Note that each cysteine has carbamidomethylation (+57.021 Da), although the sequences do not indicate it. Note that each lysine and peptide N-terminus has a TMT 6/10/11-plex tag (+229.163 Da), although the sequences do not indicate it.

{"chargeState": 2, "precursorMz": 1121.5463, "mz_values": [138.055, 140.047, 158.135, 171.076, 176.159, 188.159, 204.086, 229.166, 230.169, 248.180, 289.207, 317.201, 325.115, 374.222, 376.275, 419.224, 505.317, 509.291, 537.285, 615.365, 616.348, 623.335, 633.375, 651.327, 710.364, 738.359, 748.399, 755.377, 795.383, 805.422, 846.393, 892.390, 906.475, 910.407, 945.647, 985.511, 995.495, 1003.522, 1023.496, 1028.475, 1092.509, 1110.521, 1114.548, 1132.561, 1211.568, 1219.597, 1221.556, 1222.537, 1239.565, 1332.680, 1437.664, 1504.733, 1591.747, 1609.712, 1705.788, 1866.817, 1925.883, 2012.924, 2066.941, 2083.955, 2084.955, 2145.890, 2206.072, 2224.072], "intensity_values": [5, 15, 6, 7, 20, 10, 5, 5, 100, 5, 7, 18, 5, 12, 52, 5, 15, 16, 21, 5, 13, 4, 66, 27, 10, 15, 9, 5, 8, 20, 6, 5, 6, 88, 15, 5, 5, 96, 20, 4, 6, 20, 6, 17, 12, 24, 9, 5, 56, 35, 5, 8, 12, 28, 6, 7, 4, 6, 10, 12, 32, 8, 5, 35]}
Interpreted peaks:
m/z 376.275: y1 +K
m/z 505.317: y2 +E
m/z 633.375: y3 +Q
m/z 748.399: y4 +D
m/z 805.422: y5 +G
m/z 906.475: y6 +T
m/z 1003.522: y7 +P
m/z 1132.561: y8 +E
m/z 1219.597: y9 +S
m/z 1332.680: y10 +L
m/z 1504.733: y12 +GD
m/z 1591.747: y13 +S
m/z 1705.788: y14 +N
m/z 1925.883: y16 +GY
m/z 317.201: b1 +S
m/z 374.222: b2 +G
m/z 537.285: b3 +Y
m/z 651.327: b4 +N
m/z 738.359: b5 +S
m/z 795.383: b6 +G
m/z 910.407: b7 +D
m/z 1023.496: b8 +L
m/z 1110.521: b9 +S
m/z 1239.565: b10 +E
m/z 1437.664: b12 +PT
m/z 1609.712: b14 +GD
m/z 1866.817: b16 +QE
m/z 615.365: y3-H2O
m/z 616.348: y3-NH3
m/z 985.511: y7-H2O
m/z 1114.548: y8-H2O
m/z 892.390: b7-H2O
m/z 1092.509: b9-H2O
m/z 1221.556: b10-H2O
m/z 1222.537: b10-NH3
m/z 289.207: a1
m/z 509.291: a3
m/z 623.335: a4
m/z 710.364: a5
m/z 995.495: a8
m/z 1211.568: a10
m/z 230.169: intact tag
Top candidate: SGYNSGDLSEPTGDQEK, 99%
Modifications: only the fixed ones
Precursor mass error: -1.0 ppm
Matched intensity: 80%
Bonds covered: 16 of 16
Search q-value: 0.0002
Protein: Reticulocalbin-3 (NEMVEDRAFT_v1g248118, A7SYN5)
Position in protein: 185-201
Residues the ladder does not order: none

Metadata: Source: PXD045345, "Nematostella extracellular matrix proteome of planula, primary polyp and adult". The sample analysed here came from Nematostella vectensis. Peptides were generated by digestion with trypsin. Acquired on Q Exactive.